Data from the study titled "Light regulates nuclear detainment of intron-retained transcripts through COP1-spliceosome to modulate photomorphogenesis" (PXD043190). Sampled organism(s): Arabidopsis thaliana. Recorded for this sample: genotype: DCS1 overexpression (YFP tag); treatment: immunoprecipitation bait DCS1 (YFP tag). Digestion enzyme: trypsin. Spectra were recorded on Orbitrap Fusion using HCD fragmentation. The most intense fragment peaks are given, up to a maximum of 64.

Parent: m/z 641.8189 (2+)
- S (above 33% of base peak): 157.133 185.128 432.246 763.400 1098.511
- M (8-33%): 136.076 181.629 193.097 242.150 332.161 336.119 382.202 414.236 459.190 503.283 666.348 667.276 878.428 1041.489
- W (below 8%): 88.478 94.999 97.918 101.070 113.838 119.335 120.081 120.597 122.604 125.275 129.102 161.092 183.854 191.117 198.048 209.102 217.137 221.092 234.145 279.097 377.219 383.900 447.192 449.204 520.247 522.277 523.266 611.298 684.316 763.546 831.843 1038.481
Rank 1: AIGYDPYAPTSK (99%)
Modified residues: none
Formula: C59H87N13O19
Theoretical neutral mass: 1281.6241 Da
Precursor mass error: -0.7 ppm
Matched intensity: 80%
Bonds covered: 8 of 11
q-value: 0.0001
Measured neutral mass: 1281.623 Da
Termini: one end was not made by the enzyme
Stretches of unproven order: A1-I2, P9-T10, S11-K12
Explained peaks: 129.102 y1-H2O; 136.076 Imm-Y; 157.133 a2; 185.128 b2; 193.097 int(GY-CO); 221.092 int(GY); 234.145 y2; 242.150 b3; 279.097 int(YD); 332.161 int(PYA); 336.119 int(GYD); 382.202 y7++; 414.236 y4-H2O; 432.246 y4; 449.204 int(IGYD); 503.283 y5; 666.348 y6; 763.400 y7; 878.428 y8; 1041.489 y9; 1098.511 y10